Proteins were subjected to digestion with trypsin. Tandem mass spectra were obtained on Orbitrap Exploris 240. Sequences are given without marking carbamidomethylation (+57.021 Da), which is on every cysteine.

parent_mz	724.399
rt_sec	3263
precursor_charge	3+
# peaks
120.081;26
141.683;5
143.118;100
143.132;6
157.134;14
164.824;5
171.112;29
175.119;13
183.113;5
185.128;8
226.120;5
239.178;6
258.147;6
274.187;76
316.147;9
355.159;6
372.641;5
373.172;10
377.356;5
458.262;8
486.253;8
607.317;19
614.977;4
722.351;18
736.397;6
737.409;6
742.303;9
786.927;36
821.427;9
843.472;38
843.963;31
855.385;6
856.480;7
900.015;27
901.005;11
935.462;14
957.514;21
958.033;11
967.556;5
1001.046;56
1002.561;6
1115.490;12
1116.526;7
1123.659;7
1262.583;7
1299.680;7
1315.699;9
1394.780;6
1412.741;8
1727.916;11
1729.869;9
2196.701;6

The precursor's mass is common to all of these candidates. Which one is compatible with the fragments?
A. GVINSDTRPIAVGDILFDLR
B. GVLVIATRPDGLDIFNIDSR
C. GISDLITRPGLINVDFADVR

It's C: GISDLITRPGLINVDFADVR.

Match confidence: 99%
Annotation:
120.081	F immonium
143.118	a2
171.112	b2
175.119	y1
258.147	b3
274.187	y2
355.159	b4-H2O
373.172	b4
458.262	a5
486.253	b5
607.317	y5
722.351	y6
736.397	y13++
786.927	y14++
821.427	y7
843.472	y15++
856.480	b8
900.015	y16++
935.462	y8
957.514	y17++
1001.046	y18++
1123.659	b11
1315.699	y12